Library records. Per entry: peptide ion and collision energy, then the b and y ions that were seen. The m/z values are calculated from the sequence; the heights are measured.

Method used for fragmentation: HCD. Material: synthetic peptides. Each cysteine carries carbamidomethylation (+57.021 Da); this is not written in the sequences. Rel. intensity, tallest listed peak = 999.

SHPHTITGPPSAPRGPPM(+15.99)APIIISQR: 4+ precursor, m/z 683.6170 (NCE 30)
175.119,42 "y1"
225.098,347 "b2"
280.632,42 "b5^2"
303.178,21 "y2"
337.174,42 "b6^2"
387.698,32 "b7^2"
390.210,147 "y3"
413.761,284 "y7^2"
416.209,168 "b8^2"
449.279,32 "y8^2"
459.210,74 "b4"
464.735,200 "b9^2"
498.592,32 "b15^3"
503.294,284 "y4"
513.262,32 "b10^2"
530.943,63 "b16^3"
556.778,32 "b11^2"
560.258,105 "b5"
563.294,21 "b17^3"
592.296,32 "b12^2"
602.001,53 "y17^3"
612.305,126 "b18^3"
616.378,536 "y5"
634.352,379 "y18^3"
635.984,42 "b19^3"
673.342,84 "b6"
729.462,168 "y6"
747.384,105 "b15^2"
774.389,74 "b7"
774.938,210 "y14^2"
795.910,11 "b16^2"
810.456,95 "y15^2"
826.515,547 "y7"
831.411,337 "b8"
836.457,53 "y24^3"
853.972,168 "y16^2"
897.552,116 "y8"
902.499,999 "y17^2"
917.954,126 "b18^2"
951.025,137 "y18^2"
953.473,294 "b19^2"
979.536,95 "y19^2"
1030.059,95 "y20^2"
1058.542,32 "b21^2"

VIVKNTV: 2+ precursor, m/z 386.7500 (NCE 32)
118.086,999 "y1"
213.160,619 "b2"
219.134,110 "y2"
333.177,260 "y3"
337.216,110 "y6^2"
461.272,819 "y4"
560.340,989 "y5"
673.424,290 "y6"

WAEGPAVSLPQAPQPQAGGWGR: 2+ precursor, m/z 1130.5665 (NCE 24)
232.140,61 "y2"
532.263,91 "y5"
612.278,61 "b6"
711.346,212 "b7"
798.378,91 "b8"
828.411,212 "y8"
908.976,121 "y18^2"
911.462,333 "b9"
937.487,151 "y19^2"
1002.008,121 "y20^2"
1053.522,394 "y10"
1124.560,121 "y11"
1136.573,30 "b11"
1207.611,121 "b12"
1349.671,999 "y13"
1432.722,91 "b14"
1462.755,121 "y14"
1549.787,363 "y15"
1648.855,61 "y16"

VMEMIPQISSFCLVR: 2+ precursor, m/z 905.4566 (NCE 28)
175.119,20 "y1"
231.116,60 "b2"
360.159,210 "b3"
491.199,210 "b4"
547.302,10 "y4"
603.819,160 "y10^2"
660.361,20 "y11^2"
781.403,20 "y6"
868.435,100 "y7"
942.479,10 "b8"
981.519,40 "y8"
1109.577,20 "y9"
1206.630,999 "y10"
1319.714,40 "y11"
1450.755,20 "y12"

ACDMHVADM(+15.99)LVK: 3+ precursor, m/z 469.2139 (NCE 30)
147.113,999 "y1"
232.075,278 "b2"
246.181,289 "y2"
308.104,166 "b5^2"
347.102,178 "b3"
359.265,122 "y3"
450.671,67 "b8^2"
464.750,522 "y8^2"
506.301,189 "y4"
524.188,33 "b9^2"
530.270,244 "y9^2"
587.783,500 "y10^2"
615.201,155 "b5"
621.328,178 "y5"
667.799,721 "y11^2"
692.365,766 "y6"
714.270,78 "b6"
791.433,488 "y7"
900.334,33 "b8"
928.492,133 "y8"
1047.369,67 "b9"

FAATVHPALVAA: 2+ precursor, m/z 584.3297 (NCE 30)
161.092,999 "y2"
219.113,749 "b2"
260.160,90 "y3"
290.150,230 "b3"
454.753,140 "b9^2"
504.287,60 "b10^2"
541.334,140 "y6"
627.325,390 "b6"
795.415,150 "b8"
878.509,240 "y9"
908.499,959 "b9"
949.547,500 "y10"
1007.567,719 "b10"

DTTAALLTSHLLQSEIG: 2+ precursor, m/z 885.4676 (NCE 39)
189.123,825 "y2"
217.082,970 "b2"
318.130,174 "b3"
389.167,608 "b4"
460.204,999 "b5"
573.288,652 "b6"
686.372,261 "b7"
787.420,116 "b8"
896.484,58 "y8"
983.516,159 "y9"
1011.511,304 "b10"
1124.595,594 "b11"
1237.679,333 "b12"
1365.737,58 "b13"

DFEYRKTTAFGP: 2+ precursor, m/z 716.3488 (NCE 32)
116.071,629 "y1"
173.092,999 "y2"
263.103,290 "b2"
320.160,160 "y3"
391.198,20 "y4"
392.145,130 "b3"
492.245,20 "y5"
520.780,80 "y9^2"
556.772,30 "b9^2"
585.301,50 "y10^2"
630.306,60 "b10^2"
658.835,180 "y11^2"
711.310,60 "b5"
721.388,60 "y7"
839.405,40 "b6"
877.489,20 "y8"
940.452,30 "b7"
1040.552,50 "y9"
1041.500,50 "b8"
1112.537,150 "b9"
1169.595,40 "y10"
1259.605,120 "b10"
1316.627,60 "b11"

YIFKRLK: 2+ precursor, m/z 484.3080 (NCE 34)
147.113,50 "y1"
260.197,10 "y2"
277.155,100 "b2"
346.234,140 "y5^2"
402.776,110 "y6^2"
416.298,90 "y3"
544.393,200 "y4"
691.461,999 "y5"
708.419,20 "b5"
804.545,130 "y6"

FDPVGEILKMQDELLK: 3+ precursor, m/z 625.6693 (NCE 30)
147.113,92 "y1"
260.197,57 "y2"
263.103,264 "b2"
373.281,34 "y3"
502.324,80 "y4"
502.776,46 "y8^2"
559.318,46 "y9^2"
615.860,69 "y10^2"
617.350,34 "y5"
680.381,57 "y11^2"
708.892,746 "y12^2"
745.409,57 "y6"
758.426,310 "y13^2"
806.953,999 "y14^2"
864.466,103 "y15^2"
876.450,161 "y7"
1004.544,103 "y8"
1117.629,69 "y9"
1230.713,23 "y10"
1416.777,23 "y12"

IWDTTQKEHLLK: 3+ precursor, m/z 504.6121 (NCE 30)
147.113,340 "y1"
260.197,320 "y2"
300.171,170 "b2"
373.281,110 "y3"
448.272,20 "y7^2"
498.795,80 "y8^2"
510.340,70 "y4"
549.319,330 "y9^2"
570.278,120 "b9^2"
606.833,979 "y10^2"
626.820,110 "b10^2"
639.382,120 "y5"
683.362,20 "b11^2"
699.872,999 "y11^2"
767.477,90 "y6"
895.536,50 "y7"
996.584,50 "y8"
1097.631,20 "y9"
1139.548,70 "b9"
1212.658,20 "y10"
1252.632,20 "b10"

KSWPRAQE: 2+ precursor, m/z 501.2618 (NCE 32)
148.060,20 "y1"
216.134,50 "b2"
393.698,20 "y6^2"
402.214,30 "b3"
427.735,20 "b7^2"
503.257,30 "y4"
600.310,599 "y5"
726.405,40 "b6"
786.389,410 "y6"
873.421,999 "y7"

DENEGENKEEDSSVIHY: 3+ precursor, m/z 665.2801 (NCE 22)
182.081,67 "y1"
245.077,577 "b2"
319.140,178 "y2"
353.182,44 "y6^2"
359.120,200 "b3"
410.695,22 "y7^2"
432.224,133 "y3"
475.217,44 "y8^2"
488.162,222 "b4"
523.207,155 "b9^2"
531.293,111 "y4"
539.738,22 "y9^2"
545.184,22 "b5"
587.728,178 "b10^2"
603.786,89 "y10^2"
618.325,222 "y5"
645.242,178 "b11^2"
660.807,244 "y11^2"
674.226,44 "b6"
688.758,89 "b12^2"
705.357,222 "y6"
725.328,111 "y12^2"
753.839,999 "y13^2"
818.360,400 "y14^2"
820.384,289 "y7"
875.382,843 "y15^2"
916.364,22 "b8"
949.426,111 "y8"
1045.407,67 "b9"
1078.469,44 "y9"